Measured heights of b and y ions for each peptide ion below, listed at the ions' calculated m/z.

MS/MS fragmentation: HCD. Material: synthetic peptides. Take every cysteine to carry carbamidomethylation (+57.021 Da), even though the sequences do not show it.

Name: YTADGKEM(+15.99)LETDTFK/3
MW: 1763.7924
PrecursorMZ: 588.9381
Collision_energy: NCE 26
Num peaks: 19
147.113 29 y1
265.118 201 b2
294.181 18 y2
395.229 36 y3
427.219 4 y7^2+
451.182 14 b4
456.692 4 b8^2+
510.256 5 y4
513.234 4 b9^2+
611.304 52 y5
629.305 7 y10^2+
657.816 184 y11^2+
715.329 216 y12^2+
740.346 42 y6
750.848 999 y13^2+
801.372 394 y14^2+
853.430 28 y7
1000.466 24 y8
1129.508 48 y9

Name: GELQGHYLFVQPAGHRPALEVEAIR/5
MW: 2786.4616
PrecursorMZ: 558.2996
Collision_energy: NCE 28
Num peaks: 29
175.119 50 y1
187.071 215 b2
288.203 8 y2
294.179 13 y5^2+
300.155 32 b3
359.240 41 y3
449.725 11 b8^2+
488.283 79 y4
499.287 12 y9^2+
505.951 388 y14^3+
548.637 19 y15^3+
572.793 21 b10^2+
581.660 13 y16^3+
587.351 38 y5
629.992 15 b17^3+
630.683 42 y17^3+
645.867 36 y11^2+
653.671 17 b18^3+
674.378 219 y12^2+
691.366 15 b19^3+
709.897 100 y13^2+
716.394 24 y6
722.732 26 y19^3+
734.380 15 b20^3+
758.423 999 y14^2+
822.452 82 y15^2+
871.987 18 y16^2+
945.521 15 y17^2+
1045.510 13 b9

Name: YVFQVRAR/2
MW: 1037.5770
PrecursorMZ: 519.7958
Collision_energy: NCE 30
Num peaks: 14
175.119 878 y1
246.156 162 y2
263.139 971 b2
315.196 56 y5^2+
388.730 999 y6^2+
402.257 175 y3
410.207 41 b3
438.264 543 y7^2+
501.326 185 y4
629.384 317 y5
776.453 790 y6
793.436 168 b6
864.473 268 b7
875.521 48 y7

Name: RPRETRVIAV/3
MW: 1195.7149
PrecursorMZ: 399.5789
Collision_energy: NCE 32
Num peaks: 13
118.086 966 y1
189.123 500 y2
205.635 152 b3^2+
254.161 138 b2
394.237 271 y7^2+
398.730 224 b6^2+
448.265 124 b7^2+
472.288 89 y8^2+
504.807 210 b8^2+
520.814 999 y9^2+
540.325 75 b9^2+
658.425 203 y6
787.467 148 y7

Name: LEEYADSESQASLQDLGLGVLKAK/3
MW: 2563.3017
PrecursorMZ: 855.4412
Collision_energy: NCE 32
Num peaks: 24
147.113 106 y1
218.150 139 y2
243.134 999 b2
346.245 163 y3
372.177 425 b3
459.329 166 y4
615.419 231 y6
728.503 66 y7
770.956 60 y15^2+
785.524 317 y8
814.473 153 y16^2+
878.994 96 y17^2+
898.608 203 y9
922.510 170 y18^2+
980.023 201 y19^2+
1013.635 193 y10
1015.542 179 y20^2+
1097.073 129 y21^2+
1141.694 168 y11
1161.595 142 y22^2+
1254.778 150 y12
1341.810 253 y13
1412.847 169 y14
1627.938 60 y16

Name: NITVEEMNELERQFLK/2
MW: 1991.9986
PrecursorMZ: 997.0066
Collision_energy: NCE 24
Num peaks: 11
147.113 435 y1
228.134 272 b2
260.197 331 y2
691.425 648 y5
793.878 561 b13^2+
867.412 437 b14^2+
883.443 999 y14^2+
1307.678 212 y10
1565.763 318 y12
1733.816 244 b14
1846.900 257 b15

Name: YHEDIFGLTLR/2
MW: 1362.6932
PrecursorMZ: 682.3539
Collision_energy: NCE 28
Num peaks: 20
175.119 49 y1
288.203 15 y2
301.130 999 b2
389.251 57 y3
430.172 259 b3
502.335 22 y4
545.199 138 b4
559.356 162 y5
600.822 812 y10^2+
658.283 137 b5
706.425 309 y6
805.352 56 b6
819.509 152 y7
862.373 15 b7
934.536 322 y8
975.457 29 b8
1063.578 892 y9
1076.505 8 b9
1189.589 5 b10
1200.637 10 y10

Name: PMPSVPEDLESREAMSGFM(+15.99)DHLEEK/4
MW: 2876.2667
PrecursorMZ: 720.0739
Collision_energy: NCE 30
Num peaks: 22
147.113 193 y1
203.103 71 y3^2+
229.101 705 b2
276.155 148 y2
328.174 42 y5^2+
405.198 96 y3
512.254 70 b5
518.282 87 y4
655.341 214 y5
770.368 144 y6
789.347 999 y20^3+
822.370 159 y21^3+
883.732 397 y23^3+
891.893 73 y15^2+
907.408 47 b17^2+
966.460 50 b9
1012.956 53 y17^2+
1070.470 83 y18^2+
1134.991 46 y19^2+
1183.517 890 y20^2+
1233.052 107 y21^2+
1276.568 83 y22^2+

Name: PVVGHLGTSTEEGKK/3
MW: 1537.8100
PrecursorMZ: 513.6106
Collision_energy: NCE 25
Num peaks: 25
147.113 139 y1
197.128 237 b2
245.642 65 b5^2+
296.197 49 b3
302.184 65 b6^2+
330.695 76 b7^2+
332.229 35 y3
381.219 65 b8^2+
389.701 34 y7^2+
424.735 30 b9^2+
461.272 39 y4
475.259 33 b10^2+
490.277 150 b5
525.277 96 y10^2+
539.780 39 b11^2+
590.314 47 y5
593.807 68 y11^2+
604.301 37 b12^2+
622.318 167 y12^2+
671.852 999 y13^2+
691.362 85 y6
721.386 373 y14^2+
778.394 48 y7
879.442 57 y8
936.463 167 y9